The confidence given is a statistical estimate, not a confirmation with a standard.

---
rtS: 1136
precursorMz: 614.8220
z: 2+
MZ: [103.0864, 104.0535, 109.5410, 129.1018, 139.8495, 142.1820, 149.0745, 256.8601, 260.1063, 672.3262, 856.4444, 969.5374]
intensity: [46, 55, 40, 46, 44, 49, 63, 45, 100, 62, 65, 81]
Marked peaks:
m/z 856.4444: y10
m/z 969.5374: y11 +I
m/z 260.1063: b2 +MQ
m/z 672.3262: b6
m/z 129.1018: y1-H2O
m/z 104.0535: imm. M
Proposed peptide: MQIAIDGPAGAGK (prob. 90%)
Modifications: none
Chemical formula: C52H89N15O17S
Monoisotopic mass: 1227.6282 Da
Precursor error: +1.0 ppm
Share of listed intensity explained: 59%
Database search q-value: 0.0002
Protein: Cytidylate kinase (cmk, A0A2A5TA18)
Location: 1-13
Observed mass: 1227.629 Da
Order taken from the database: M1-Q2, A4-D6, G7-K13

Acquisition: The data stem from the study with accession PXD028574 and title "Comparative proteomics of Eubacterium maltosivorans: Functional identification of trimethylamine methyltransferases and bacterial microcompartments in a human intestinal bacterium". The analysed material came from Eubacterium maltosivorans. Proteolytic enzyme: trypsin. Acquired on Orbitrap Exploris 480 with HCD.